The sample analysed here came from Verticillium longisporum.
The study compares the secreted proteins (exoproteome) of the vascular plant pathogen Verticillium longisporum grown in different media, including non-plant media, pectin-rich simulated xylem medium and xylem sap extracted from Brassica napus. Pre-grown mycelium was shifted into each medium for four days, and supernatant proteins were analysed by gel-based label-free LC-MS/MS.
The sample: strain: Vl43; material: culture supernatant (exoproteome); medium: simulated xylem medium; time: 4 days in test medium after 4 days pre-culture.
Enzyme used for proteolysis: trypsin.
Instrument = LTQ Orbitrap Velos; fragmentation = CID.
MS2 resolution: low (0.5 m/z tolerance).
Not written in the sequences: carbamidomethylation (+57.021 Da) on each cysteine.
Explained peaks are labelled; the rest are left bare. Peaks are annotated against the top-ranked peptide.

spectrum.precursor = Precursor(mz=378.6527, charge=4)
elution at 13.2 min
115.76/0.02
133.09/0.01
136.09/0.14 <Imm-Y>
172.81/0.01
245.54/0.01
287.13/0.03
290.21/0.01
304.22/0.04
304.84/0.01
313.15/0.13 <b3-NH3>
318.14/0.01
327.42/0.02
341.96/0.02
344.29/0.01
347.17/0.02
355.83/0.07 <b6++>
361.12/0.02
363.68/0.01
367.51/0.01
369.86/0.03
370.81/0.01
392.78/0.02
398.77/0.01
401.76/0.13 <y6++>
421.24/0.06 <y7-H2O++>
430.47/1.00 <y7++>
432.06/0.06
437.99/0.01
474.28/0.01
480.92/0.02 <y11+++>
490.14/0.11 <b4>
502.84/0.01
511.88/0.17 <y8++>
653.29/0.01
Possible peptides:
#1 AEECYGDDCHKK 0.99
Modified residues: only the fixed ones
Elemental formula: C60H90N18O24S2
Monoisotopic mass: 1510.5817 Da
Error: +0.0 ppm
Share of listed intensity explained: 80%
Bonds covered: 4 of 11
Stretches of unproven order: E2-C4, D7-K12